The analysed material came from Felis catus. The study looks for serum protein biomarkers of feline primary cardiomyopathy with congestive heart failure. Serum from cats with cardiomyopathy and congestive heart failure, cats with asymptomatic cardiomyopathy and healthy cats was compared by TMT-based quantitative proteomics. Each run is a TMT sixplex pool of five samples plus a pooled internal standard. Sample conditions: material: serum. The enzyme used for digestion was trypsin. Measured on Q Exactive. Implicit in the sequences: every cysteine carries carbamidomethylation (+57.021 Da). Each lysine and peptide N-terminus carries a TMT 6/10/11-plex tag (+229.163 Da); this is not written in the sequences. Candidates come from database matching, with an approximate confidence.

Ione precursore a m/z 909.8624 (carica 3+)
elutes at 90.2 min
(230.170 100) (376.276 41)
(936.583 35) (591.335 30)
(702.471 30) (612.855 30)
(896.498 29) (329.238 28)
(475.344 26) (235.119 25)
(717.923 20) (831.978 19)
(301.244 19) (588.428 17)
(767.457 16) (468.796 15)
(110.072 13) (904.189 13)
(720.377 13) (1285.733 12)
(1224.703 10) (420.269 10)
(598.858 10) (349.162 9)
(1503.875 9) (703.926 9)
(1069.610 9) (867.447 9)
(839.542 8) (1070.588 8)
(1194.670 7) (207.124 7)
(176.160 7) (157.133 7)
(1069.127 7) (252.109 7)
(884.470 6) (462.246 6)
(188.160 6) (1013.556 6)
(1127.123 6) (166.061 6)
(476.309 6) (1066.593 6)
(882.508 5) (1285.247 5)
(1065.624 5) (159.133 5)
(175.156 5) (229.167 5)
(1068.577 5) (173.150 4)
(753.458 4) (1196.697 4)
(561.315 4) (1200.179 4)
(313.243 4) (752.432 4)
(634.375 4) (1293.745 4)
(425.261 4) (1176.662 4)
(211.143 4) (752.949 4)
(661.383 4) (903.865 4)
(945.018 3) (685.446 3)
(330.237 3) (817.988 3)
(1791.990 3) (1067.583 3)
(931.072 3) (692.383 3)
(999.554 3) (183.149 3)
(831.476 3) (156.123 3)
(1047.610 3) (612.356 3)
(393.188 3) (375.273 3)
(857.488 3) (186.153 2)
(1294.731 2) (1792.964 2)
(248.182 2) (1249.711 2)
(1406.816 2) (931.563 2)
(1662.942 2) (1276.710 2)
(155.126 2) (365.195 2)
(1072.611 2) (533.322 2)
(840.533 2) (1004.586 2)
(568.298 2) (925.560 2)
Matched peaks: 230.170 whole tag | 376.276 y1 | 936.583 y6 | 591.335 b3 | 702.471 y4 | 612.855 b6^2 | 896.498 b11^2 | 329.238 b1 | 475.344 y2 | 235.119 internal PH | 717.923 b8^2 | 831.978 b10^2 | 301.244 a1 | 588.428 y3 | 767.457 b9^2 | 468.796 y6^2 | 110.072 Imm-H | 904.189 p-NH3^3 | 720.377 b4 | 1224.703 b6 | 420.269 y5^2 | 349.162 internal PHN | 1503.875 y11 | 867.447 b5 | 1070.588 b14^2 | 1194.670 y8 | 207.124 internal PH-CO | 1069.127 y14^2 | 252.109 internal HN | 462.246 internal PHNL | 1013.556 b13^2 | 1127.123 b15^2 | 476.309 b2 | 1065.624 y7 | 561.315 internal PHNLV | 1200.179 y16^2 | 752.432 y11^2 | 634.375 internal EFK | 1293.745 y9 | 1176.662 b16^2 | 211.143 internal PL | 661.383 b7^2 | 903.865 p-H2O^3 | 945.018 b12^2 | 685.446 y4-NH3 | 1791.990 b11 | 931.072 y12^2 | 692.383 a4 | 183.149 internal PL-CO | 1047.610 y7-H2O | 1406.816 y10 | 1662.942 b10 | 1276.710 y9-NH3 | 365.195 internal HNL | 533.322 y7^2 | 568.298 internal PLVEE
Best candidate: VFDEFKPLVEEPHNLVK
Chance of being right: 0.99
Next best: none
Mods: only the fixed ones | Calculated mass: 2726.5616 Da | Error: +1.4 ppm | Share of listed intensity explained: 78% | Bond coverage: 16 of 16 | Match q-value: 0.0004 | Protein: Albumin (ALB, P49064) | Residues: 397-413 | Protein's organism: Felis catus | Measured neutral mass: 2726.565 Da | Residues the ladder does not order: none